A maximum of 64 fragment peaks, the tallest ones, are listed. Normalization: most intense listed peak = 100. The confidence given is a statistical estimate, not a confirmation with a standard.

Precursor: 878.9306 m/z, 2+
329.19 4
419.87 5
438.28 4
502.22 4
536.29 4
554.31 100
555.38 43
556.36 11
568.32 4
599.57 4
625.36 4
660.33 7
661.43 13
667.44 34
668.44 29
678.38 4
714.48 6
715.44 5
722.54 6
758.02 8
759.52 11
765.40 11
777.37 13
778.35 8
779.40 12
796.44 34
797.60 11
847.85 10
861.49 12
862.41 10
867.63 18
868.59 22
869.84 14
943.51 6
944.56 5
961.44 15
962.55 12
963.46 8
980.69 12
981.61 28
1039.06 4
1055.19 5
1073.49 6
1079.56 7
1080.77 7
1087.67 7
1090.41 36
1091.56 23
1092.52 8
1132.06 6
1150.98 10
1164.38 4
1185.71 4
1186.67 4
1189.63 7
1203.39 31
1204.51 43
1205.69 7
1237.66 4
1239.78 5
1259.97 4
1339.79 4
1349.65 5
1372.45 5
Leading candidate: (ac)-NM(ox)DTSAVLAEIPAGPGR
Chance of being right: 85%
Precursor error: +0.3 ppm
Backbone bonds with an ion: 9 of 16
Source protein: Nuclear receptor-binding protein (NRBP1, Q9UHY1)
Location: 359-375
Organism: Homo sapiens
Stretches of unproven order: N1-T4, P12-G14, P15-R17
Assigned peaks:
ion	m/z
y(3)	329.19
b(4)-H2O	502.22
y(6)-H2O	536.29
y(6)	554.31
y(6) isotope	555.38
b(6)-H2O	660.33
y(7)	667.44
b(6)	678.38
b(7)-H2O	759.52
b(7)	777.37
b(7) isotope	778.35
y(8)-NH3	779.40
y(8)	796.44
y(8) isotope	797.60
y(9)	867.63
b(9)-H2O	943.51
b(9)	961.44
b(9) isotope	962.55
y(10)	980.69
b(10)-NH3	1073.49
y(11)	1079.56
b(10)	1090.41
b(10) isotope	1091.56
y(12)	1150.98
b(11)-H2O	1185.71
b(11)	1203.39
y(13)	1237.66

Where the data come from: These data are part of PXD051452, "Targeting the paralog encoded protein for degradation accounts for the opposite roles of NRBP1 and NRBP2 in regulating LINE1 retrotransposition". Source organism: Homo sapiens. Recorded for this sample: strain: MCF-7; material: cells; extract: immunoprecipitate, in-gel trypsin digest. Digestion: trypsin. Fragments were measured at unit resolution, so match them within 0.5 m/z.